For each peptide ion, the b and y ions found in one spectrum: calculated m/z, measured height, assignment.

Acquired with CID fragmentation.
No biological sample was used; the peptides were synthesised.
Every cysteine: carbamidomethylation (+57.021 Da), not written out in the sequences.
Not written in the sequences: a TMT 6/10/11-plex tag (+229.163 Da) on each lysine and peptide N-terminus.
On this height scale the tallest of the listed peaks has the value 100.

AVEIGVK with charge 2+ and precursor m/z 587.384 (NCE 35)
301.207;46 = b1
376.276;58 = y1
400.276;37 = b2
475.344;15 = y2
529.318;100 = b3
532.366;88 = y3
642.402;42 = b4
645.450;70 = y4
699.424;32 = b5
774.492;53 = y5
798.492;29 = b6
873.561;46 = y6

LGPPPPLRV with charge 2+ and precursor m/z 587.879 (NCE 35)
274.187;1 = y2
343.254;40 = b1
400.276;60 = b2
484.324;3 = y4
497.328;17 = b3
529.340;41 = b8²⁺
581.377;5 = y5
594.381;2 = b4
678.430;14 = y6
691.434;1 = b5
775.482;66 = y7
832.504;100 = y8
901.571;16 = b7

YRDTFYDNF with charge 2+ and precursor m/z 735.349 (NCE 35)
393.234;1 = b1
456.742;1 = b5²⁺
538.274;5 = b6²⁺
595.788;100 = b7²⁺
652.809;44 = b8²⁺
664.362;14 = b3
806.336;2 = y6
912.478;2 = b5
1075.541;2 = b6
1190.568;3 = b7

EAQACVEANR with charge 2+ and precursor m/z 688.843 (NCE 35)
289.162;2 = y2
359.213;44 = b1
360.199;52 = y3
430.250;27 = b2
474.222;3 = y8²⁺
489.242;9 = y4
558.308;48 = b3
588.310;10 = y5
629.346;32 = b4
748.341;20 = y6
789.376;50 = b5
819.378;36 = y7
888.445;36 = b6
947.436;24 = y8
1017.487;75 = b7
1018.473;100 = y9
1088.524;19 = b8
1202.567;25 = b9

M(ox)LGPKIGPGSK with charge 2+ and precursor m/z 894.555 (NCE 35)
376.276;15 = y1
377.206;8 = b1
463.308;9 = y2
490.290;8 = b2
501.315;1 = b5²⁺
520.329;3 = y3
547.311;9 = b3
557.857;2 = b6²⁺
586.367;2 = b7²⁺
617.382;30 = y4
621.403;23 = y8²⁺
634.894;2 = b8²⁺
649.913;22 = y9²⁺
663.404;4 = b9²⁺
674.403;100 = y5
706.456;46 = y10²⁺
706.920;1 = b10²⁺
787.488;31 = y6
1001.622;15 = b5
1114.706;47 = b6
1144.745;6 = y7
1171.727;18 = b7
1241.798;26 = y8
1298.820;35 = y9
1325.802;3 = b9
1411.904;21 = y10
1412.834;16 = b10

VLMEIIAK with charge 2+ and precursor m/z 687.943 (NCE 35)
329.239;90 = b1
376.276;46 = y1
442.323;87 = b2
447.313;86 = y2
467.286;2 = y6²⁺
523.828;5 = y7²⁺
560.397;88 = y3
573.363;100 = b3
673.481;66 = y4
702.406;84 = b4
802.524;57 = y5
815.490;80 = b5
928.574;59 = b6
933.564;67 = y6
999.611;31 = b7
1046.648;94 = y7

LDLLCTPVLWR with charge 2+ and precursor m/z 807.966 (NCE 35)
343.254;14 = b1
361.198;5 = y2
386.229;4 = y6²⁺
458.281;100 = b2
474.282;5 = y3
571.365;32 = b3
573.351;1 = y4
636.842;1 = y10²⁺
670.404;20 = y5
684.449;32 = b4
771.451;16 = y6
844.480;16 = b5
931.482;39 = y7
945.528;25 = b6
1042.580;1 = b7
1044.566;31 = y8
1141.649;21 = b8
1157.650;84 = y9
1254.733;26 = b9
1272.677;41 = y10
1440.812;10 = b10

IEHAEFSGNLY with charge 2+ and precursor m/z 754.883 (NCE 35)
405.221;3 = b5²⁺
472.297;2 = b2
478.756;6 = b6²⁺
519.238;2 = y9²⁺
522.272;4 = b7²⁺
550.782;4 = b8²⁺
553.262;1 = y5
607.804;100 = b9²⁺
609.356;6 = b3
664.346;75 = b10²⁺
680.393;5 = b4
700.330;3 = y6
809.435;11 = b5
956.504;11 = b6
1043.536;3 = b7
1100.557;2 = b8
1214.600;1 = b9

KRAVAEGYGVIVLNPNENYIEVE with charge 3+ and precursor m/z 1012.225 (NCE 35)
557.361;3 = b6²⁺
587.428;1 = b1
667.403;3 = b8²⁺
695.914;6 = b9²⁺
743.529;1 = b2
745.448;21 = b10²⁺
766.362;2 = y6
801.990;20 = b11²⁺
814.566;1 = b3
851.524;45 = b12²⁺
895.404;2 = y7
908.066;63 = b13²⁺
913.635;3 = b4
965.088;100 = b14²⁺
984.672;9 = b5
1070.636;7 = b16²⁺
1106.500;16 = y9
1113.714;1 = b6
1135.157;11 = b17²⁺
1170.736;2 = b7
1192.179;11 = b18²⁺
1220.543;7 = y10
1224.624;1 = y22²⁺
1273.710;20 = b19²⁺
1330.252;23 = b20²⁺
1333.627;3 = y11
1394.774;12 = b21²⁺
1432.695;1 = y12

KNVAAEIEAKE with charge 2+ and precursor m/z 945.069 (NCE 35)
471.810;3 = b5²⁺
505.318;7 = y2
536.332;4 = b6²⁺
576.355;27 = y3
587.428;15 = b1
592.874;3 = b7²⁺
657.395;5 = b8²⁺
692.914;2 = b9²⁺
701.471;18 = b2
705.398;10 = y4
800.539;15 = b3
818.482;18 = y5
871.577;100 = b4
1018.562;12 = y7
1071.656;26 = b6
1089.599;20 = y8
1184.740;11 = b7
1188.667;8 = y9
1302.710;16 = y10
1313.783;30 = b8
1384.820;11 = b9

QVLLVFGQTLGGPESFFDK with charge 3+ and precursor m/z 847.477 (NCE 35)
358.229;2 = b1
376.276;36 = y1
457.297;6 = b2
491.303;29 = y2
501.261;2 = y6²⁺
549.787;68 = y7²⁺
570.381;9 = b3
578.298;67 = y8²⁺
606.809;38 = y9²⁺
638.371;59 = y3
663.351;27 = y10²⁺
683.465;20 = b4
713.874;11 = y11²⁺
777.904;11 = y12²⁺
782.534;70 = b5
785.440;39 = y4
806.414;11 = y13²⁺
872.472;33 = y5
879.949;12 = y14²⁺
929.602;32 = b6
986.025;3 = y16²⁺
986.624;12 = b7
1001.514;2 = y6
1042.567;3 = y17²⁺
1092.101;3 = y18²⁺
1098.567;62 = y7
1114.682;18 = b8
1155.588;55 = y8
1212.610;100 = y9
1215.730;12 = b9
1325.694;12 = y10
1328.814;26 = b10
1385.835;29 = b11
1426.742;2 = y11
1442.857;24 = b12
1539.910;3 = b13

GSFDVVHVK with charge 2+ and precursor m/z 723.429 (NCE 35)
287.192;2 = b1
374.224;4 = b2
376.276;57 = y1
475.344;43 = y2
486.261;7 = b7²⁺
521.292;7 = b3
535.795;3 = b8²⁺
536.821;1 = y7²⁺
580.337;3 = y8²⁺
612.403;54 = y3
636.319;100 = b4
711.471;24 = y4
735.387;27 = b5
810.540;59 = y5
834.456;45 = b6
925.567;8 = y6
971.515;40 = b7
1070.583;27 = b8
1072.635;10 = y7
1159.667;2 = y8

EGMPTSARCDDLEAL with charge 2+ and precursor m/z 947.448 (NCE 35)
359.213;7 = b1
416.234;9 = b2
530.276;6 = b8²⁺
531.748;4 = y9²⁺
547.275;16 = b3
560.293;2 = y5
575.264;2 = y10²⁺
610.292;3 = b9²⁺
644.328;8 = b4
667.805;31 = b10²⁺
674.314;2 = y12²⁺
675.320;2 = y6
725.319;100 = b11²⁺
739.834;2 = y13²⁺
745.375;14 = b5
768.345;2 = y14²⁺
781.861;11 = b12²⁺
832.407;16 = b6
835.350;2 = y7
846.382;55 = b13²⁺
881.901;49 = b14²⁺
903.444;23 = b7
991.451;1 = y8
1059.545;2 = b8
1062.488;3 = y9
1149.521;2 = y10
1250.568;1 = y11
1334.603;2 = b10
1347.621;20 = y12
1478.661;2 = y13
1535.683;8 = y14